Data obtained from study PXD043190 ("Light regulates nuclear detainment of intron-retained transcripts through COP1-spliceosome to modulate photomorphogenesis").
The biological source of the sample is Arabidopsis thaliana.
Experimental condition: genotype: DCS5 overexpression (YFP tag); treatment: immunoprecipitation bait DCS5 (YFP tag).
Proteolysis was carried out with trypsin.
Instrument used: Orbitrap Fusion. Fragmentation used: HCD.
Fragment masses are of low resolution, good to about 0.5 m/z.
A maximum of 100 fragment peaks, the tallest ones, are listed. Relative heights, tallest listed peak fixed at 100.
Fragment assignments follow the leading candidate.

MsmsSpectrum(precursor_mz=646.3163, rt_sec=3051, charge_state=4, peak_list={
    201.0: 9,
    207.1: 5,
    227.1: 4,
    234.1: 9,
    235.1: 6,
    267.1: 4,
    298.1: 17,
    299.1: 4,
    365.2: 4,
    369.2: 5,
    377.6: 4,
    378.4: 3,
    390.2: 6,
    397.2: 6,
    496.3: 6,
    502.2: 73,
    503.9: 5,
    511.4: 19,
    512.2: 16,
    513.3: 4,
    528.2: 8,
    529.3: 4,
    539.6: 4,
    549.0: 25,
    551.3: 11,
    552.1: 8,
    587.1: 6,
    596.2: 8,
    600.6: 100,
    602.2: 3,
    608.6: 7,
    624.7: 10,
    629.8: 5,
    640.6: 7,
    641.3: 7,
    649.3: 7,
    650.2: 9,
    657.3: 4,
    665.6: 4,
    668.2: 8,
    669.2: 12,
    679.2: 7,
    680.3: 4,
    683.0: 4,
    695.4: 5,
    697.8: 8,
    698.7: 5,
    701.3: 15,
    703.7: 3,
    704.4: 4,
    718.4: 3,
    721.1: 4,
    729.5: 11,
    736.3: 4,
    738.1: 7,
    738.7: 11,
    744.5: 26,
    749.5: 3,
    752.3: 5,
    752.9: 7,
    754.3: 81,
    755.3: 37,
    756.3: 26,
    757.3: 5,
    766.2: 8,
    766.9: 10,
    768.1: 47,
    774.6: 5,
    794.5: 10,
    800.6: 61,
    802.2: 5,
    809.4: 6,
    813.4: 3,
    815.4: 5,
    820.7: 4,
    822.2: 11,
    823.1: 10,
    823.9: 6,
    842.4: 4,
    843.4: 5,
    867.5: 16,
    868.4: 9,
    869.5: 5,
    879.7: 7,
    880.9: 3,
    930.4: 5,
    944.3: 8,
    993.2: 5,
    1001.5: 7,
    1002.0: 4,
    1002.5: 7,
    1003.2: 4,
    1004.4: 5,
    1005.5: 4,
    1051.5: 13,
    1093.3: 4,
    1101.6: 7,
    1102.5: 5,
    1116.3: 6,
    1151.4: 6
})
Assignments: {"y6": 754.3, "y20 3+": 768.1, "y6 isotope": 755.3, "y7": 867.5, "y18 3+": 701.3, "y9 2+": 551.3, "y14 2+": 822.2, "y12 2+": 729.5, "y2": 234.1, "y7 isotope": 868.4, "y4": 528.2, "y9": 1101.6, "y17 2+": 1001.5, "y8": 1004.4, "y9 isotope": 1102.5, "y5": 657.3, "y4 isotope": 529.3, "y8 isotope": 1005.5, "y3": 365.2}
First choice: LAPAEVDEDGKEINPHIPEYMSK - firm, 99%
Mods: none
Precursor mass error: -0.4 ppm
Matched intensity: 27%
Cleavages seen: 13 of 22
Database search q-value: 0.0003
Precursor neutral mass: 2581.236 Da
Specificity: one end was not made by the enzyme
Order taken from the database: L1-P3, A4-E5, D7-D9, G10-K11, E12-N14, S22-K23